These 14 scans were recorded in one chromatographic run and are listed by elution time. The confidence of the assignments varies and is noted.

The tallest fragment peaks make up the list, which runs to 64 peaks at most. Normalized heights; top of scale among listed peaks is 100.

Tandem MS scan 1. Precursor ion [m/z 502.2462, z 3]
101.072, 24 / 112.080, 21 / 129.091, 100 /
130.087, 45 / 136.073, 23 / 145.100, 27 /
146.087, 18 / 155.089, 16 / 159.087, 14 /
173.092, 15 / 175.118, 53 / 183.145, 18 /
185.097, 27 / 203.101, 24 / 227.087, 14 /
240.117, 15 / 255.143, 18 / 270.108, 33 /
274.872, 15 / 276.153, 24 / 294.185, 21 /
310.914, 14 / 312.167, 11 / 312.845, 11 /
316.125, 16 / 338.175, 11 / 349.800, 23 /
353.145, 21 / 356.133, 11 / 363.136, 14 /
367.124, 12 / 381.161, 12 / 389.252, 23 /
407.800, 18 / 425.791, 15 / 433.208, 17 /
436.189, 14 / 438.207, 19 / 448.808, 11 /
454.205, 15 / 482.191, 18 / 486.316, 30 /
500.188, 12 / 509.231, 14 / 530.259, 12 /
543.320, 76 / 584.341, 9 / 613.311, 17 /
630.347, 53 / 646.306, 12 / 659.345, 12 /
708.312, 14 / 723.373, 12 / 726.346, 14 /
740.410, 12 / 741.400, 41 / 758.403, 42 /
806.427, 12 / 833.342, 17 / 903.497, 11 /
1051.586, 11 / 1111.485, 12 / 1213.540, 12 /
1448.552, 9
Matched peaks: y1 +R (175.118) | y3 +LT (389.252) | y5 +GP (543.320) | y6 +S (630.347) | y7 +Q (758.403) | b2 +TT (203.101) | y7-H2O (740.410) | y7-NH3 (741.400) | b5-H2O (500.188)
Ranking: {"TTEDATQQSGPLTR": "90%"}
Modified residues: none
Formula: C60H101N19O26
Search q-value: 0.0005
Organism: Corynebacterium glutamicum
Observed mass: 1503.717 Da
Residues the ladder does not order: E3-Q7, G10-P11, L12-T13

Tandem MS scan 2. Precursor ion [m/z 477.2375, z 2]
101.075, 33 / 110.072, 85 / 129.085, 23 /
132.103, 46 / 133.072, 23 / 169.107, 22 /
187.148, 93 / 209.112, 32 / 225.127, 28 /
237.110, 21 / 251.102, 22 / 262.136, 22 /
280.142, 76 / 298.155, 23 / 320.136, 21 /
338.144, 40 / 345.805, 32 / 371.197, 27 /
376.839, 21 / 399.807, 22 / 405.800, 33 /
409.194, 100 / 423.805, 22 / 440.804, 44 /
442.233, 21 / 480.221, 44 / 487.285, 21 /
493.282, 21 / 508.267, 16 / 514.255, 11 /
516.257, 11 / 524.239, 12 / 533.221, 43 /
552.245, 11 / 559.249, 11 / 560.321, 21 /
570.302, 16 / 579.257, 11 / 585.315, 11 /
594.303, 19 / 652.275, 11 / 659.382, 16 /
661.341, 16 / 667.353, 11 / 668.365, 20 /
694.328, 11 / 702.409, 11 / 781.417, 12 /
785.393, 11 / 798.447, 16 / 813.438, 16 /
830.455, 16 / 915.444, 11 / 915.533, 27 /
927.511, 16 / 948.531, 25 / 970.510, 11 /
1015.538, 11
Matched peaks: y1 +L (132.103) | b3 +AAH (280.142) | b5 +EA (480.221) | b7 +VD (694.328) | immonium H (110.072)
Ranking: {"AAHEAVDQL": "95%"}
Modified residues: none
Formula: C40H64N12O15
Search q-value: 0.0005
Organism: Corynebacterium glutamicum
Observed mass: 952.460 Da
Residues the ladder does not order: A1-H3, E4-A5, V6-D7

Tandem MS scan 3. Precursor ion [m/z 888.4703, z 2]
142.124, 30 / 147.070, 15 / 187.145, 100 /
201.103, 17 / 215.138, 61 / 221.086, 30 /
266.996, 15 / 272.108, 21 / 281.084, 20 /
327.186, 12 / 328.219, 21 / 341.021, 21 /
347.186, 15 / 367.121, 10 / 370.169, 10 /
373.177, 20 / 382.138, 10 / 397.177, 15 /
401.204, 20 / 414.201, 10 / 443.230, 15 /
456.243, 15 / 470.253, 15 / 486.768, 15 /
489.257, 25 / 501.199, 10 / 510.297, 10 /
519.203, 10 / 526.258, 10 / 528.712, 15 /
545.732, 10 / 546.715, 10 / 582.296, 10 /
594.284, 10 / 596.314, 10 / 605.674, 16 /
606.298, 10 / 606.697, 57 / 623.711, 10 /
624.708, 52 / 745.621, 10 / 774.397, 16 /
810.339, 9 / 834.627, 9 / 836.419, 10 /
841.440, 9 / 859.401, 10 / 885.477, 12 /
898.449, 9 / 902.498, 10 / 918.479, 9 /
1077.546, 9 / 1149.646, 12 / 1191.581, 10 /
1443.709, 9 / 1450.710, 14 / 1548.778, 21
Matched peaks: y3 +AEK (347.186) | y5 +AA (489.257) | y9 (902.498) | y12 +DSS (1191.581) | b2 +TI (215.138) | b3 +I (328.219) | y4-NH3 (401.204) | y9-NH3 (885.477) | y9-NH3^2 (443.230) | a2 (187.145)
Ranking: {"TIITGVDSSQTALAAAEK": "90%"}
Modified residues: none
Formula: C75H130N20O29
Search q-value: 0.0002
Organism: Corynebacterium glutamicum
Observed mass: 1774.926 Da
Residues the ladder does not order: T1-I2, T4-V6, D7-S9, Q10-L13, A16-K18

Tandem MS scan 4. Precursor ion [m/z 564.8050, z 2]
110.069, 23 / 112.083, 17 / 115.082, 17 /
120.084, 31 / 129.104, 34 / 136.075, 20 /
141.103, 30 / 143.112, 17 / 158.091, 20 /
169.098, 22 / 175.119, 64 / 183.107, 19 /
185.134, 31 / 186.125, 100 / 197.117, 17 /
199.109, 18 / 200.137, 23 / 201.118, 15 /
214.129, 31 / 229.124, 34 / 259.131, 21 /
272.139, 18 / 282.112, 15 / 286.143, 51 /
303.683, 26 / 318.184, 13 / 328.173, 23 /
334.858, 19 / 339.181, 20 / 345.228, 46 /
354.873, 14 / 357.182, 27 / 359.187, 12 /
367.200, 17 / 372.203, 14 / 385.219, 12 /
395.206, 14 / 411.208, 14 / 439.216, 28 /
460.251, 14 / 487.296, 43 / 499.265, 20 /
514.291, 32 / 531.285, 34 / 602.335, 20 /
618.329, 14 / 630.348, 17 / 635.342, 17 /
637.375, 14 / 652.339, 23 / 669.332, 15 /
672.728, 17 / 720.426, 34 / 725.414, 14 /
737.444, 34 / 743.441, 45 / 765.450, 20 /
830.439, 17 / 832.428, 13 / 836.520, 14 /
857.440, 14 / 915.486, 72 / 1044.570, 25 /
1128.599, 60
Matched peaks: y1 +R (175.119) | y3 +AV (345.228) | y4 +D (460.251) | y5 +A (531.285) | y6 +V (630.348) | y7 +I (743.441) | y9 +GD (915.486) | y1-NH3 (158.091) | y10-NH3^2 (499.265) | b7-NH3 (652.339) | a2 (186.125) | p (1128.599)
Ranking: {"NVGDIVADAVR": "99%"}
Modified residues: none
Formula: C47H81N15O17
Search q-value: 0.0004
Organism: Corynebacterium glutamicum
Observed mass: 1127.595 Da
Residues the ladder does not order: N1-V2, G3-D4, A9-V10

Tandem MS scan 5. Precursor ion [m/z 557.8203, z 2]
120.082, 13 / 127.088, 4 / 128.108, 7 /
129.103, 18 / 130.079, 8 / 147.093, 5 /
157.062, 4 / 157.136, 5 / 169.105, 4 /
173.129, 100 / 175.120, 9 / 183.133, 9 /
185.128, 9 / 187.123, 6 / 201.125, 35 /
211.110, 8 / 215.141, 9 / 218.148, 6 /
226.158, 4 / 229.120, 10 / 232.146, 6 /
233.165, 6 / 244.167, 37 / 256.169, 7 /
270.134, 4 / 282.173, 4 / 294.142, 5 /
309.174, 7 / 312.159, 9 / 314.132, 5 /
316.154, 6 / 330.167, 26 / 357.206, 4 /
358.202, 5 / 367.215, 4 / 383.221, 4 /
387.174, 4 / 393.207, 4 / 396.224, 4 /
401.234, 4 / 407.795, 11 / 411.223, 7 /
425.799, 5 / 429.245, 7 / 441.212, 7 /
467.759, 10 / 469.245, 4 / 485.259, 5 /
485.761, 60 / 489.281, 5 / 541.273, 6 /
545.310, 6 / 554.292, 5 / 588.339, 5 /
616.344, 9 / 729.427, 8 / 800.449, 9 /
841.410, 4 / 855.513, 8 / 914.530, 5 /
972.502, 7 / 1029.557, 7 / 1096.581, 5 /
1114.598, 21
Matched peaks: y2 +PK (244.167) | y8 (914.530) | b2 +SI (201.125) | b3 +E (330.167) | y1-H2O (129.103) | b3-H2O (312.159) | b4-H2O (411.223) | a2 (173.129)
Ranking: {"SIEVTVEIPK": "90%"}
Modified residues: none
Formula: C50H87N11O17
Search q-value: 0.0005
Organism: Corynebacterium glutamicum
Observed mass: 1113.626 Da
Residues the ladder does not order: S1-I2, V4-I8, P9-K10

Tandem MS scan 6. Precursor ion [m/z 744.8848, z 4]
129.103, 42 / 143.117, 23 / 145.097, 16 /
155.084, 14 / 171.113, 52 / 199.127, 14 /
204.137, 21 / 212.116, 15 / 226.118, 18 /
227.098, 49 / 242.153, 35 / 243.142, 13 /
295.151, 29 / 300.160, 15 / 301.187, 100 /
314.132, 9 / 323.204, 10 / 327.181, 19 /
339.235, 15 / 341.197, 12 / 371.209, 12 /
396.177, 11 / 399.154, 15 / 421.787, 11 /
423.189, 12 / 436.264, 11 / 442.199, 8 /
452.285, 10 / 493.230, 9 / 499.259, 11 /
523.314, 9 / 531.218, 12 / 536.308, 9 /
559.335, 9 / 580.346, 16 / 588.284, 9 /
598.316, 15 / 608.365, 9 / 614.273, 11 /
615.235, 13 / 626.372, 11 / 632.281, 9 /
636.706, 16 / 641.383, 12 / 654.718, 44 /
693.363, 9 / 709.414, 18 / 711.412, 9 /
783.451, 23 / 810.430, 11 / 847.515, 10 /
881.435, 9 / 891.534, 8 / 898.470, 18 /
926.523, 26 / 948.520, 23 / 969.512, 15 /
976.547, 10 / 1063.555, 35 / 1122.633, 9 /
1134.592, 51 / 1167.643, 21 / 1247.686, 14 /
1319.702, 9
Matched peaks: y2 +GK (204.137) | y3 +P (301.187) | y10 (926.523) | y1-H2O (129.103) | b2-H2O (155.084) | b4-H2O (399.154) | b6-NH3 (615.235) | a2 (145.097)
Ranking: {"TAEDNTPEAPGASTPLKLEQPGTITGVPGK": "60%"}
Observed mass: 2975.510 Da

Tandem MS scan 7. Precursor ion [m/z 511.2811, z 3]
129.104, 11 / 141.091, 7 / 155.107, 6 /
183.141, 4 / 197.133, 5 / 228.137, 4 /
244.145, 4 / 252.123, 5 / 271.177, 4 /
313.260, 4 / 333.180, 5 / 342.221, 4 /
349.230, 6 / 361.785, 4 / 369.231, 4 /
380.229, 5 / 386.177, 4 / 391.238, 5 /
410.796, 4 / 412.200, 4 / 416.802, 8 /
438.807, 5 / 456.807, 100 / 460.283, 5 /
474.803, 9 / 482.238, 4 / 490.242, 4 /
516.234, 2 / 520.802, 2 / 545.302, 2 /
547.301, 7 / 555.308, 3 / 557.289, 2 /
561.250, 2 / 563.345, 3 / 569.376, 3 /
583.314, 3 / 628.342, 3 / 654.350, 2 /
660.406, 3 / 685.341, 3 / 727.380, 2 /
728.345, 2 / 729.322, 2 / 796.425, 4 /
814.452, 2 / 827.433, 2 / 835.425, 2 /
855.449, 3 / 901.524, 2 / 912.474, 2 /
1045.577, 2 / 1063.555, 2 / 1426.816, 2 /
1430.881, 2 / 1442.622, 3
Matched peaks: y4 (460.283) | y6 +LS (660.406) | y10 (1063.555) | b2 +NI (228.137) | y2-NH3 (271.177) | y8-NH3 (814.452)
Ranking: {"NIQLTMNGLSTALR": "90%"}
Modified residues: none
Formula: C64H114N20O21S
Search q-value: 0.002
Organism: Corynebacterium glutamicum
Observed mass: 1530.821 Da
Residues the ladder does not order: N1-I2, Q3-L4, T5-G8, L9-S10, T11-R14

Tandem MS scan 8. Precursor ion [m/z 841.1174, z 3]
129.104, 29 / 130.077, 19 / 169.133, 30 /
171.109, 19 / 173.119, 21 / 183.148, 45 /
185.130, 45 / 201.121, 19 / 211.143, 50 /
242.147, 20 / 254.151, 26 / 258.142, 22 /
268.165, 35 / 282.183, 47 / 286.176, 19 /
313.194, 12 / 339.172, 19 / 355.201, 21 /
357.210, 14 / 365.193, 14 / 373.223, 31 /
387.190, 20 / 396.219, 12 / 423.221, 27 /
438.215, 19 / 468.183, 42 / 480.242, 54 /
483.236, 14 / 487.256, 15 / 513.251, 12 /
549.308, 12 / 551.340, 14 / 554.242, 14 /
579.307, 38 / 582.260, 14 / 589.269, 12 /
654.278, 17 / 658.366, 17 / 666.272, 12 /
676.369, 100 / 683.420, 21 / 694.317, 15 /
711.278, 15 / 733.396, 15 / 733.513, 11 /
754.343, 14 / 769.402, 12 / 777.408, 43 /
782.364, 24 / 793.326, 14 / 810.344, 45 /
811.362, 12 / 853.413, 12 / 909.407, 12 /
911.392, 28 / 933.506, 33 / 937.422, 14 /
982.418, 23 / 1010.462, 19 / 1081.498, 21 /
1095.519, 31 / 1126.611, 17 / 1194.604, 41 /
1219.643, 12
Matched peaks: y3 +FEK (423.221) | y4 +G (480.242) | y5 +V (579.307) | y6 +P (676.369) | y7 +T (777.408) | y9 +GV (933.506) | b2 +IA (185.130) | b3 +T (286.176) | b10 (1095.519) | b11 +V (1194.604) | y2-H2O (258.142) | y6-H2O (658.366) | b3-H2O (268.165) | internal PVG (254.151) | internal PLA (282.183) | internal SNHE (468.183)
Ranking: {"IATVGWSNHEVPLALGVTPVGFEK": "90%"}
Modified residues: none
Formula: C117H181N29O33
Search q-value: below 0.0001
Organism: Corynebacterium glutamicum
Observed mass: 2520.330 Da
Residues the ladder does not order: I1-A2, V4-E10, P12-L15, G16-V17, F22-K24

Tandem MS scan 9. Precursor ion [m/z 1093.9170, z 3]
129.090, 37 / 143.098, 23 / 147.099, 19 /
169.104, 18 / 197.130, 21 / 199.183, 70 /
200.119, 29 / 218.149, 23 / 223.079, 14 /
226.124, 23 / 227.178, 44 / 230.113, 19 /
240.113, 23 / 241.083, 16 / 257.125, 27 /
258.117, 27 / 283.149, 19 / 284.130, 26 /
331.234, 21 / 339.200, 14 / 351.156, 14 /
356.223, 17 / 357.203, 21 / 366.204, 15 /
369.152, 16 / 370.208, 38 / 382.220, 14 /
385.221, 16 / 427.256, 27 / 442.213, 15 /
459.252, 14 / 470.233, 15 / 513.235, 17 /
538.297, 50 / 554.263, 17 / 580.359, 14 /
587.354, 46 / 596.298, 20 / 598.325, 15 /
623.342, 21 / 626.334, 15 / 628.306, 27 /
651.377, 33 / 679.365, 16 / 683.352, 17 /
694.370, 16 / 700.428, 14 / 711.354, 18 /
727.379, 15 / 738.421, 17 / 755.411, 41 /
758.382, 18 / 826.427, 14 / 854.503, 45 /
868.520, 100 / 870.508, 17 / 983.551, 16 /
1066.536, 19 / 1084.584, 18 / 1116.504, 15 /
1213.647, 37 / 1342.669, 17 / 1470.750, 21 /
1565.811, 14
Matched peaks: y2 +AK (218.149) | y3 +I (331.234) | y6 +GAQ (587.354) | y7 +I (700.428) | y9 +PA (868.520) | b2 +LL (227.178) | b3 +E (356.223) | b4 +A (427.256) | b8 (854.503) | b9 +E (983.551) | b10 +T (1084.584) | b11 +E (1213.647) | b12 +E (1342.669) | b13 +Q (1470.750) | b11-H2O^2 (598.325) | b14-H2O (1565.811) | a2 (199.183) | internal TAG (230.113) | internal GAQ (257.125) | internal IGAQ (370.208) | internal PAIGAQ (538.297)
Ranking: {"LLEAAKEVETEEQIAATAGISAADPAIGAQIAK": "90%"}
Modified residues: none
Formula: C142H239N37O51
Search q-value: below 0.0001
Organism: Corynebacterium glutamicum
Observed mass: 3278.729 Da
Residues the ladder does not order: A5-V8, I14-D24, P25-A26, G28-Q30, A32-K33

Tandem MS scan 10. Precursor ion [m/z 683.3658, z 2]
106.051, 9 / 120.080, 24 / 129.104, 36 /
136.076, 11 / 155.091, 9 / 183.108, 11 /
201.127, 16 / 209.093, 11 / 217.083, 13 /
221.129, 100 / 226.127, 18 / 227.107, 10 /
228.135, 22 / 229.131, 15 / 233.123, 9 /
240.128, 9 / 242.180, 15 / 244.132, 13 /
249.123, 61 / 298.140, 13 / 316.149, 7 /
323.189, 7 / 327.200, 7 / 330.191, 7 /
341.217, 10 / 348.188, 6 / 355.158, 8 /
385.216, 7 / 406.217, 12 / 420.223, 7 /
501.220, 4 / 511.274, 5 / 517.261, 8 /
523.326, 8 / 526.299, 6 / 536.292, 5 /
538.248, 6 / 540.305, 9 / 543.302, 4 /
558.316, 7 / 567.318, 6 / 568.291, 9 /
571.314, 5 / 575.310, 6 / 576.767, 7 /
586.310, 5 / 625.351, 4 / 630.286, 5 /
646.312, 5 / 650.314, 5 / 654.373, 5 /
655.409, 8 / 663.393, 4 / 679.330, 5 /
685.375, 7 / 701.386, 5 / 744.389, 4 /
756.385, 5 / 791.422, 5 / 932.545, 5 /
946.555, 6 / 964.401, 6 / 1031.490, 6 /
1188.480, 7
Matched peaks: y1 +S (106.051) | y7 (791.422) | b2 +TF (249.123) | b3 +V (348.188) | b5 +QV (575.310) | y2-H2O (217.083) | a2 (221.129) | internal DLS-H2O (298.140) | internal DLS (316.149) | internal VQV (327.200) | internal QVL (341.217) | immonium F (120.080)
Ranking: {"TFVQVLKDLSES": "90%"}
Modified residues: none
Formula: C61H100N14O21
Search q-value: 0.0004
Organism: Corynebacterium glutamicum
Observed mass: 1364.717 Da
Residues the ladder does not order: T1-F2, Q4-V5, L6-E11

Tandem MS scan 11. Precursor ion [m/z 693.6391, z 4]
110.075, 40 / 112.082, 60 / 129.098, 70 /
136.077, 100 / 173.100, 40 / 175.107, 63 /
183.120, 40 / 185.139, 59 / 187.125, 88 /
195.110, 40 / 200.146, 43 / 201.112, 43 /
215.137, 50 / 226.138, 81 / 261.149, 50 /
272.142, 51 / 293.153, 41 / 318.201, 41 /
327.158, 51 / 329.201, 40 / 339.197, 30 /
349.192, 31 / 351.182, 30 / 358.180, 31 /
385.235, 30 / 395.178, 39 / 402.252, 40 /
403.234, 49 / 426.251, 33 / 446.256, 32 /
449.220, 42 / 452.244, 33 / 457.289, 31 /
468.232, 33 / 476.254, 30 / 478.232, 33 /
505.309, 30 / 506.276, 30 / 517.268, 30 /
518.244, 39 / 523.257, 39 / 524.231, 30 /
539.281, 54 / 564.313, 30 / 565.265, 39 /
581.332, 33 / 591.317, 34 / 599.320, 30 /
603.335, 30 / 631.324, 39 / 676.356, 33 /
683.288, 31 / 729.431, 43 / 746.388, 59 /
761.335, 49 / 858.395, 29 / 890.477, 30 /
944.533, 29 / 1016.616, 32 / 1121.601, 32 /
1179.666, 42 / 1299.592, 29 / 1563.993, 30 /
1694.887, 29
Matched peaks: y3 +NLR (402.252) | y4 +D (517.268) | y6 +VL (729.431) | y8 +QS (944.533) | b2 +IT (215.137) | immonium H (110.075)
Ranking: {"ITIAADHTLVELPKDLPQSVLDNLR": "60%"}
Observed mass: 2770.527 Da

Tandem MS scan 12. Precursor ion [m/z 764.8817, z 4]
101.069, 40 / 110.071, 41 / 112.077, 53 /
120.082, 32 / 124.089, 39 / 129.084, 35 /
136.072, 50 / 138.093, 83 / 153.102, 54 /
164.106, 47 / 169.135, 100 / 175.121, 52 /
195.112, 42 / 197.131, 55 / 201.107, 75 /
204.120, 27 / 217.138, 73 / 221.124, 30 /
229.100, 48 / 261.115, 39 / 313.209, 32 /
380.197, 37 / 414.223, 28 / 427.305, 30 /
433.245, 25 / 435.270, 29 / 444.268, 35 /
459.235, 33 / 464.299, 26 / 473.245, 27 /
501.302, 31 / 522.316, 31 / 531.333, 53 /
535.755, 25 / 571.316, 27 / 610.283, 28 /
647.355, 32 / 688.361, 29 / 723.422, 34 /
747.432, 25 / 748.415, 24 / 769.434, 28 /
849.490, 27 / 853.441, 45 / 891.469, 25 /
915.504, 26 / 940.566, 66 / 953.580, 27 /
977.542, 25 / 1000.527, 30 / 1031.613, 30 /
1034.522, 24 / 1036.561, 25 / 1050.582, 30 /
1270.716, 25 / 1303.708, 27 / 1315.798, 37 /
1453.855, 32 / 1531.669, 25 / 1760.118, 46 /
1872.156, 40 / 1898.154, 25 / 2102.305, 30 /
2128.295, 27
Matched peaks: y1 +R (175.121) | y6 (647.355) | b3 +HLE (380.197) | b14^2 (748.415) | immonium Q (101.069) | immonium H (110.071) | immonium F (120.082)
Ranking: {"HLEKGRVVIFGAGMGM[Oxidation]PYFSTDTTAAQR": "55%"}
Observed mass: 3055.498 Da

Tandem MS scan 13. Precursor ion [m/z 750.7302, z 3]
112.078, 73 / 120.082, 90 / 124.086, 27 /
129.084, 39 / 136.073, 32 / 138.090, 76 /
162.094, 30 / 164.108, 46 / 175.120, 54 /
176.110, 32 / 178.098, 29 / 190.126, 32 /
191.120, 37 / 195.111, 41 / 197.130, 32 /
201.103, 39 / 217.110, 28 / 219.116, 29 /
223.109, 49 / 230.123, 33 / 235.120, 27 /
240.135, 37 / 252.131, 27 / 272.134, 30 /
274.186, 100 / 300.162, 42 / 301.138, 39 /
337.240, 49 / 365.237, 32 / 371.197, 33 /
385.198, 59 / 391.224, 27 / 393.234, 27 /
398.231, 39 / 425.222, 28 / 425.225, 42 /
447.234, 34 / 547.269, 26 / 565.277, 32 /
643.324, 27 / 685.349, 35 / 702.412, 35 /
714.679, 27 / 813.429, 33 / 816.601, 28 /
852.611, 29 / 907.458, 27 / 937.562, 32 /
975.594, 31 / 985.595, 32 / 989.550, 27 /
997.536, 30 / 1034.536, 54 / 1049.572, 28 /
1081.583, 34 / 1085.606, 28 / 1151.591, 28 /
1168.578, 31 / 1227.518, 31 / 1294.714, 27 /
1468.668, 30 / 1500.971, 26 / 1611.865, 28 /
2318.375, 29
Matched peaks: y1 +R (175.120) | y2 +V (274.186) | y3^2 +D (195.111) | y6 +TLV (702.412) | y10 (1034.536) | b2 +AF (219.116) | y2-NH3^2 (129.084) | y3-H2O (371.197) | y21-NH3^2 (1081.583) | b2-H2O (201.103) | a2 (191.120) | immonium F (120.082)
Ranking: {"AFVAEVLGSLTQSGGMTLVDVR": "90%"}
Modified residues: none
Formula: C98H164N26O32S
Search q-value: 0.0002
Organism: Corynebacterium glutamicum
Observed mass: 2249.169 Da
Residues the ladder does not order: A1-F2, V3-Q12, S13-M16, T17-V19

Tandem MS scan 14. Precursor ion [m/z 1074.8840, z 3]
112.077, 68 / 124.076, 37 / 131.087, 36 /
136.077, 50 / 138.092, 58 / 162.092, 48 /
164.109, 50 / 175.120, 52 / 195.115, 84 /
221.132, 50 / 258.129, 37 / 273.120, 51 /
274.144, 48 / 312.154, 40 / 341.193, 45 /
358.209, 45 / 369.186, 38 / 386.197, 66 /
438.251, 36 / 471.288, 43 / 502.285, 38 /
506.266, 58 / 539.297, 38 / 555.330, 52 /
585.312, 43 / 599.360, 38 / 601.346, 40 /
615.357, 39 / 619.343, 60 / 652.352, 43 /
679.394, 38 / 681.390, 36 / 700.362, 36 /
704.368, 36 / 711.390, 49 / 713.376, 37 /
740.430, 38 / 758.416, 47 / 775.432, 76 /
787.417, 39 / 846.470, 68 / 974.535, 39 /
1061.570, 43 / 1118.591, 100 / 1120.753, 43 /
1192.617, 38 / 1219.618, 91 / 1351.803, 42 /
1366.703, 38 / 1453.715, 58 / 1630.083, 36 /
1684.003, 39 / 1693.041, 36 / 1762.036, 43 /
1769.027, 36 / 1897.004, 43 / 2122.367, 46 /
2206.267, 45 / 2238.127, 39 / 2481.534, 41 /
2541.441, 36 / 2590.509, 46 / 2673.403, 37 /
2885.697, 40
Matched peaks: y1 +R (175.120) | y4 +TTE (506.266) | y5 +L (619.343) | y7 +GV (775.432) | y8 +A (846.470) | y9 +Q (974.535) | y10 +S (1061.570) | y11 +G (1118.591) | y12 +T (1219.618) | y13 +F (1366.703) | y14 +S (1453.715) | b4 (386.197) | y7-NH3 (758.416) | a4 (358.209) | internal SNA (273.120)
Ranking: {"ISNALVAMAIESLGAEAQSFTGSQAGVLTTER": "90%"}
Modified residues: none
Formula: C137H228N38O49S
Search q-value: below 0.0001
Organism: Corynebacterium glutamicum
Observed mass: 3221.630 Da
Residues the ladder does not order: I1-A4, L5-Q18, G26-V27, T29-E31

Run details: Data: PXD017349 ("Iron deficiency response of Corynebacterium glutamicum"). Sample: Corynebacterium glutamicum ATCC 13032. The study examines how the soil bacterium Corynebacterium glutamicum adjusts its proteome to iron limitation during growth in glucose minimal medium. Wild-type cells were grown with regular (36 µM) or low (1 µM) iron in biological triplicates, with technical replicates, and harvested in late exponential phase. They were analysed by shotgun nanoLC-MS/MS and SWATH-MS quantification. Experimental condition: strain: ATCC 13032; genotype: wild type; material: cells; medium: glucose minimal medium; time: late exponential phase; treatment: regular iron; dose: 36 µM iron. Protein cleavage by trypsin. MS used: TripleTOF 6600.